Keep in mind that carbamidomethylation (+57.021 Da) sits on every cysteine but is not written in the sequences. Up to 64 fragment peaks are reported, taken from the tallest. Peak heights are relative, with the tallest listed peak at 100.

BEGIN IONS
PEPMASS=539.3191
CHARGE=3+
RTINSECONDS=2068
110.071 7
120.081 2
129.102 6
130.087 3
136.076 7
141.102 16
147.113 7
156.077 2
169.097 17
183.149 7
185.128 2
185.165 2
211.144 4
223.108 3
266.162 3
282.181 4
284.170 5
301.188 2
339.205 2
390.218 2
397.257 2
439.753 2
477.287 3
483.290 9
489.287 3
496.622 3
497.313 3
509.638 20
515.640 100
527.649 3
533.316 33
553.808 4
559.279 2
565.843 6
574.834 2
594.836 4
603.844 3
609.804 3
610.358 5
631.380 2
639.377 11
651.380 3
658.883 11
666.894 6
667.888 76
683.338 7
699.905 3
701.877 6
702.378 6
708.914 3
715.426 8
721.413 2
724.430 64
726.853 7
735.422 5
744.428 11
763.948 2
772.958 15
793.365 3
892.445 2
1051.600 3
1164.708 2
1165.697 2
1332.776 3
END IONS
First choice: APIGFHRVVEILHK
Assignment confidence: 99%
Modified residues: none; Monoisotopic mass: 1614.9358 Da; Matched intensity: 78%; Order not fixed by the main ion series: none
Assigned peaks:
y(1) +K 147.11
y(2) +H 284.17
y(3) +L 397.26
y(5) +EI 639.38
y(8)^2 +RVV 497.31
y(9)^2 +H 565.84
y(11)^2 +GF 667.89
y(12)^2 +I 724.43
y(12)^3 483.29
y(13)^2 +P 772.96
y(13)^3 515.64
b(2) +AP 169.10
b(3) +I 282.18
b(4) +G 339.21
b(7)^2 +FHR 390.22
b(8)^2 +V 439.75
b(9)^2 +V 489.29
b(10)^2 +E 553.81
b(12) +IL 1332.78
b(12)^2 666.89
b(13)^2 +H 735.42
y(1)-18 129.10
y(1)-17 130.09
y(2)-18 266.16
y(11)-18^2 658.88
y(12)-18^2 715.43
y(13)-18^2 763.95
a(2) 141.10
p-18^3 533.32
internal-PI-28 183.15
internal-PI 211.14
immonium H 110.07
immonium F 120.08

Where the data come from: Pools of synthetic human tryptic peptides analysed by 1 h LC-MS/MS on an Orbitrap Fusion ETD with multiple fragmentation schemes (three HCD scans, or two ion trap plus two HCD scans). Experimental condition: run type: standard. Tandem mass spectra were obtained by HCD. Sample: chemically synthesised peptides.